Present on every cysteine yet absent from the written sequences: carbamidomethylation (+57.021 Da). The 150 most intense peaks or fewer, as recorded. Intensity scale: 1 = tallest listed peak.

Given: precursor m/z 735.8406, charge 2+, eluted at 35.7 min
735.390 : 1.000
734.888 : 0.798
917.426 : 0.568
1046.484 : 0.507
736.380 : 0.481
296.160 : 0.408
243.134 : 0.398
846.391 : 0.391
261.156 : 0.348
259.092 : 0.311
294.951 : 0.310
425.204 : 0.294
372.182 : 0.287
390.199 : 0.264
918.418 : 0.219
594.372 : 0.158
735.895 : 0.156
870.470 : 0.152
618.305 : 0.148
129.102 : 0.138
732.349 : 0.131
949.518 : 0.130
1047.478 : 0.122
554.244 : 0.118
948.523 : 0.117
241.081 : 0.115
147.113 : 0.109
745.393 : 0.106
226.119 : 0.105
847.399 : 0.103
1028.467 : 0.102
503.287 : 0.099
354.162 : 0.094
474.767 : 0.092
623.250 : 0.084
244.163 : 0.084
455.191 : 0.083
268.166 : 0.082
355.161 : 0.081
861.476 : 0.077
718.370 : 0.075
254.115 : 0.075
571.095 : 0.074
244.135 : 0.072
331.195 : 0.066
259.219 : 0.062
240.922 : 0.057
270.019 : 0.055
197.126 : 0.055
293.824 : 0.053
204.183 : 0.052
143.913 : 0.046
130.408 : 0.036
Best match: [Gln->pyro-Glu]-QALEEANNDLENK
P(correct): 0.99
Next best: n/a
Explained intensity: 50% | Backbone bonds with an ion: 10 of 12 | Protein: Keratin, type I cytoskeletal 9 (KRT9, P35527) | Residues: 172-184 | Organism: Homo sapiens
Assignments: 917.426 y8, 1046.484 y9, 296.160 b3, 243.134 internal LE, 846.391 y7, 261.156 y2, 259.092 internal EE, 425.204 b4, 372.182 y3-H2O, 390.199 y3, 618.305 y5, 129.102 y1-H2O, 732.349 y6, 1047.478 y9 isotope, 554.244 b5, 241.081 internal EE-H2O, 147.113 y1, 847.399 y7 isotope, 1028.467 y9-H2O, 503.287 y4, 268.166 a3, 244.135 internal LE isotope

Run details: The sample was sourced from Homo sapiens. Fragmented by HCD.